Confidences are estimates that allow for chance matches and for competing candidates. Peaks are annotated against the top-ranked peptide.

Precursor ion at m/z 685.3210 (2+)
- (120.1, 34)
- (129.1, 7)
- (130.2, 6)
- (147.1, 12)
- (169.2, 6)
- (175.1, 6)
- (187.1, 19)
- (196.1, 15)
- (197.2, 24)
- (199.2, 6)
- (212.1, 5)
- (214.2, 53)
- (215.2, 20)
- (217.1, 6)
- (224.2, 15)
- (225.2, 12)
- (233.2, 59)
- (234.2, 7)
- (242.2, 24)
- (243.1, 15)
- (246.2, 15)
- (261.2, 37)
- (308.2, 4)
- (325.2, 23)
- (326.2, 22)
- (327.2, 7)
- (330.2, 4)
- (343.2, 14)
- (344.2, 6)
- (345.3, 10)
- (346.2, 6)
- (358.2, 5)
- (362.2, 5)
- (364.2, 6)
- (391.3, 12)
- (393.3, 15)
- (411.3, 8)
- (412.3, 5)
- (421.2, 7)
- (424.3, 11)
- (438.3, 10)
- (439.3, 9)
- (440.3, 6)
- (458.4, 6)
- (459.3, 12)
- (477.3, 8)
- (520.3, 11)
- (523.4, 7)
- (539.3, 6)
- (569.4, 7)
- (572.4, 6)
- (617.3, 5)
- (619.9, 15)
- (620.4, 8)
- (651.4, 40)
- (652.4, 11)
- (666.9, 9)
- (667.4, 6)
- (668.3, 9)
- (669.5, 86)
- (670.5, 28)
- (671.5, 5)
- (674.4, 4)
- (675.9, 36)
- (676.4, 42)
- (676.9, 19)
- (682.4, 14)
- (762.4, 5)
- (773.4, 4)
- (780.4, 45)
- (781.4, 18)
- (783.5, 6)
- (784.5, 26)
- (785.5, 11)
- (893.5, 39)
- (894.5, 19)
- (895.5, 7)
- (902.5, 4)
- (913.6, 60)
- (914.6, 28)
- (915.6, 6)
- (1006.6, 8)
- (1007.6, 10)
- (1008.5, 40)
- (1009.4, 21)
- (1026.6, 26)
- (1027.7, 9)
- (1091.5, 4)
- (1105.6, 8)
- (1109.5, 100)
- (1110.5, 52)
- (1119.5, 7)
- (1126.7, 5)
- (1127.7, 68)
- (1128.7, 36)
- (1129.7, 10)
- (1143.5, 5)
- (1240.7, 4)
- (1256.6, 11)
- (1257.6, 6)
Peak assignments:
| m/z | ion |
|---|---|
| 175.1 | y1 +R |
| 391.3 | y3 +SE |
| 520.3 | y4 +E |
| 651.4 | y5 +M |
| 780.4 | y6 +E |
| 893.5 | y7 +L |
| 1008.5 | y8 +D |
| 1109.5 | y9 +T |
| 1256.6 | y10 +F |
| 261.2 | b2 +LF |
| 362.2 | b3 +T |
| 477.3 | b4 +D |
| 762.4 | y6-H2O |
| 1091.5 | y9-H2O |
| 345.3 | b3-NH3 |
| 459.3 | b4-H2O |
| 572.4 | b5-H2O |
| 233.2 | a2 |
| 676.4 | precursor-H2O²⁺ |
| 120.1 | F immonium |
| 652.4 | y5 13C |
| 781.4 | y6 13C |
| 894.5 | y7 13C |
| 1009.4 | y8 13C |
| 1110.5 | y9 13C |
| 1257.6 | y10 13C |
Top hit: LFTDLEMESER [confident]
Chemical formula: C58H92N14O22S; Matched intensity: 38%; Backbone bonds with an ion: 9 of 10; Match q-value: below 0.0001; Neutral mass: 1368.627 Da; Residues whose order the peaks leave open: S9-E10

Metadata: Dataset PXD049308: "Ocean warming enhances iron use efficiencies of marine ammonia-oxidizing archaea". Source species: Nitrosopumilus maritimus SCM1. Experimental condition: strain: SCM1; material: whole cells; medium: trace metal clean medium with 1 mM ammonia. Protease used: trypsin. The mass spectrometer was Orbitrap Fusion. Low-resolution MS/MS; allow 0.5 m/z on fragment masses.